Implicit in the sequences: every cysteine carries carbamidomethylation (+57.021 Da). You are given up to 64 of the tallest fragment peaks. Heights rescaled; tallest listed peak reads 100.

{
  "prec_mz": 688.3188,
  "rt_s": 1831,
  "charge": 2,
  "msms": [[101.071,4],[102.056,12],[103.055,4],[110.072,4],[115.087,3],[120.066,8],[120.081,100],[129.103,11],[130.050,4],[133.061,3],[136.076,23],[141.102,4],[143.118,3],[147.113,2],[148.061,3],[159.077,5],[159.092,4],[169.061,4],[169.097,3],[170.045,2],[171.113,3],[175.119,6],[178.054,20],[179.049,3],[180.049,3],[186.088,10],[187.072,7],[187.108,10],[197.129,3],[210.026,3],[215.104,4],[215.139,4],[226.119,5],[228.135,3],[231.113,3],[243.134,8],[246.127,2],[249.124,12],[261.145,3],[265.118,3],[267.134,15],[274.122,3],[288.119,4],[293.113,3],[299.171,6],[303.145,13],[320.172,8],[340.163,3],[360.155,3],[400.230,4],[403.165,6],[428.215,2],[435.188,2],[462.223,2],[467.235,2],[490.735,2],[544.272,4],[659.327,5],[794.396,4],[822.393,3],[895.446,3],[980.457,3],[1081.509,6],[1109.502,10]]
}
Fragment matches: 120.066 is y(1) +T, 267.134 is y(2) +F, 320.172 is b(2) +YR, 659.327 is b(6), 822.393 is b(7) +Y, 462.223 is b(8) 2+ +T, 980.457 is b(9) +G, 490.735 is b(9) 2+, 1109.502 is b(10) +E, 102.056 is y(1)-H2O, 249.124 is y(2)-H2O, 435.188 is y(4)-H2O, 303.145 is b(2)-NH3, 794.396 is a(7), 1081.509 is a(10), 141.102 is PA-CO internal, 159.077 is TG internal, 169.061 is GE-H2O internal, 169.097 is PA internal, 187.072 is GE internal, 226.119 is PAG internal, 265.118 is YT internal, 288.119 is TGE internal, 340.163 is PAGN internal, 120.081 is imm(F), 136.076 is imm(Y)
Rank 1: YRPAGNYTGEFT
Match confidence: near certain, 99%
Other candidates: none found
PTMs: none; Formula: C62H86N16O20; Calculated monoisotopic mass: 1374.6204 Da; Precursor error: +1.9 ppm; Explained intensity: 61%; Backbone bonds with an ion: 7 of 11; Observed mass: 1374.623 Da; Order taken from the database: Y1-R2, P3-N6

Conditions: This one is from Macrostomum lignano. Experimental condition: strain: DV1. The digest was prepared with trypsin. Mass spectrometer: Q Exactive. Fragmentation method: HCD.